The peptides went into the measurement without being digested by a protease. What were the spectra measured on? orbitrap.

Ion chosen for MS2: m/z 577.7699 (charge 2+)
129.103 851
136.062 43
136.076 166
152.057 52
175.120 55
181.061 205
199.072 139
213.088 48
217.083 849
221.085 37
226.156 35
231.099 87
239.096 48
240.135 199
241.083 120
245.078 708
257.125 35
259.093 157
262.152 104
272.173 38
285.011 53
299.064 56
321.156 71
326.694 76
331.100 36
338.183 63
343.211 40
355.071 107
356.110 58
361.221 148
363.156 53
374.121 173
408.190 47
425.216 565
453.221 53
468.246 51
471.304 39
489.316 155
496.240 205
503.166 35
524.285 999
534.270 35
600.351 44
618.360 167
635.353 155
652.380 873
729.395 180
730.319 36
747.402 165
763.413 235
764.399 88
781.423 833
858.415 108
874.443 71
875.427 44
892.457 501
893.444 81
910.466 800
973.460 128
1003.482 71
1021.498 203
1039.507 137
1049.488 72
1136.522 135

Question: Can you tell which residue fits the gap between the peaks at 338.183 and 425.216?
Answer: With a residue mass of 87.032, serine (S) matches the gap of 87.033.

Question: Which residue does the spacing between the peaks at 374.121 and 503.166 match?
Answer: The interval measures 129.045 and matches glutamate (E), residue mass 129.043.

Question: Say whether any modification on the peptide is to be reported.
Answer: The answer is no.

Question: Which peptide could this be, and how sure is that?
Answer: DEEEKVSRY - near certain, 99%

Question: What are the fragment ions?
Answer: imm Y 136.076, a2 217.083, internal-EE-CO 231.099, internal-EE-H2O 241.083, b2 245.078, internal-EE 259.093, y2-NH3 321.156, y5++ 326.694, y2 338.183, internal-VSR 343.211, b3-H2O 356.110, b3 374.121, y3-NH3 408.190, y3 425.216, internal-KVSR 471.304, b4 503.166, y4 524.285, y5-NH3 635.353, y5 652.380, y6-H2O 763.413, y6-NH3 764.399, y6 781.423, y7-H2O 892.457, y7-NH3 893.444, y7 910.466, b8 973.460, y8-H2O 1021.498, y8 1039.507

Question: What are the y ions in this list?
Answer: y2, y3, y4, y5, y6, y7 and y8.

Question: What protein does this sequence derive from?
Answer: Arf-GAP with Rho-GAP domain, ANK repeat and PH domain-containing protein 1 (ARAP1, Q96P48), residues 1059 to 1067.

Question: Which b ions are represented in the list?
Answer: b2, b3, b4 and b8.